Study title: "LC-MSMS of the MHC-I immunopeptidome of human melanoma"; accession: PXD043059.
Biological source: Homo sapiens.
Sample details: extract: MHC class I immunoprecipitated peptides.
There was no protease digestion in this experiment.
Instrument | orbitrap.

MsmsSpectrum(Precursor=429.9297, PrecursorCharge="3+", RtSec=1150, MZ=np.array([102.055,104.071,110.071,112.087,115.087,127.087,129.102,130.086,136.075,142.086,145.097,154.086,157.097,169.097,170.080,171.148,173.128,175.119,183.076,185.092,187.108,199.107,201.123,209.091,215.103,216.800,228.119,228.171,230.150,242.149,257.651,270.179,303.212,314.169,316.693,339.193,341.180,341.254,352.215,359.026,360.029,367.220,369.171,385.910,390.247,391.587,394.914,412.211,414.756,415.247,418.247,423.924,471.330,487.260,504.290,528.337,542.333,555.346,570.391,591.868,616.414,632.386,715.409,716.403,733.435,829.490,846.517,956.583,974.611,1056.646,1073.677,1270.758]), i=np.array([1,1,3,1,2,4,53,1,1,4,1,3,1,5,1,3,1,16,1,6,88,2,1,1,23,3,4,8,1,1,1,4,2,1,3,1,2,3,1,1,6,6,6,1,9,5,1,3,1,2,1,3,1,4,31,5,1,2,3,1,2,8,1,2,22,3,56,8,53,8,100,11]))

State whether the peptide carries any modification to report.
No, none to report.

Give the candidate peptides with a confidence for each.
DVVKLTKNSKR
Certainty: confident

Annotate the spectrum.
175.12 [y1 +R], 303.21 [y2 +K], 390.25 [y3 +S], 504.29 [y4 +N], 632.39 [y5 +K], 316.69 [y5^2+], 733.44 [y6 +T], 367.22 [y6^2+], 846.52 [y7 +L], 974.61 [y8 +K], 1073.68 [y9 +V], 391.59 [y10^3+ +V], 215.10 [b2 +DV], 314.17 [b3 +V], 555.35 [b5 +KL], 487.26 [y4-NH3], 716.40 [y6-NH3], 829.49 [y7-NH3], 414.76 [y7-H2O^2+], 415.25 [y7-NH3^2+], 1056.65 [y9-NH3], 528.34 [y9-H2O^2+], 187.11 [a2], 423.92 [parent-H2O^3+], 228.17 [int(VK)], 230.15 [int(TK)], 341.25 [int(VKL)], 471.33 [int(KLTK)], 112.09 [Imm-R-NH3]